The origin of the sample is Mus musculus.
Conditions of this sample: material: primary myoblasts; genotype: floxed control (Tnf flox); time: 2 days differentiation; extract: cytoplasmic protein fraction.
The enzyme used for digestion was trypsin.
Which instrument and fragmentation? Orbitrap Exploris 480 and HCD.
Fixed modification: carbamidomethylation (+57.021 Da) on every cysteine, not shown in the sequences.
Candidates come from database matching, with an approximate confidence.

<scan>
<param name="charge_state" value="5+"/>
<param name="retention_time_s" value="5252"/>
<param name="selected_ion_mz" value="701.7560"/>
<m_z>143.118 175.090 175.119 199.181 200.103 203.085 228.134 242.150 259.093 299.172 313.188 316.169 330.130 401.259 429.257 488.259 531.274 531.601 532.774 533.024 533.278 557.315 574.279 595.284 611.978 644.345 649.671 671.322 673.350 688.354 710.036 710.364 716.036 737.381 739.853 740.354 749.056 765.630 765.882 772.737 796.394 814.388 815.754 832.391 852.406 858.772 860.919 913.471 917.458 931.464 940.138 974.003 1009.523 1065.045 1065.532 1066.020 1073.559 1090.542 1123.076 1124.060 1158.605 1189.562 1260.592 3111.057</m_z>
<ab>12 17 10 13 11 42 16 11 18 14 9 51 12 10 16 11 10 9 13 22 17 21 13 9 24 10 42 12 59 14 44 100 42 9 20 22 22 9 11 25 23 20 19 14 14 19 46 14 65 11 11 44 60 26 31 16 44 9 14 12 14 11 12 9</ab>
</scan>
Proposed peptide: MALIQMGSVEEAVQALIELHNHDLGENHHLR
ID confidence: confident, 99%
Modified residues: none
Chemical formula: C150H242N46O47S2
Source protein: Polypyrimidine tract-binding protein 1 (Ptbp1, P17225)
Protein positions: 517-547
Taxon: Mus musculus
Observed mass: 3503.744 Da
Peak labels:
a2	175.090
y1	175.119
internal QA	200.103
b2	203.085
internal VQ	228.134
internal IQ	242.150
internal EE	259.093
internal AVQ	299.172
internal QAL	313.188
b3	316.169
internal EEA	330.130
a4	401.259
b4	429.257
y8 2+	488.259
y13 3+	531.274
b5	557.315
y14 3+	574.279
y15 3+	611.978
y16 3+	649.671
y11 2+	671.322
y17 3+	673.350
b6	688.354
y18 3+	716.036
y12 2+	739.853
y12 2+ M+1	740.354
y19 3+	749.056
y20 3+	772.737
y13 2+	796.394
b8-H2O	814.388
y21 3+	815.754
y14-NH3 2+	852.406
y22 3+	858.772
y14 2+	860.919
b9-H2O	913.471
y15 2+	917.458
b9	931.464
y16 2+	974.003
y17 2+	1009.523
y18-NH3 2+	1065.045
y18 2+	1073.559
y9	1090.542
y19 2+	1123.076
y20 2+	1158.605
b11	1189.562
b12	1260.592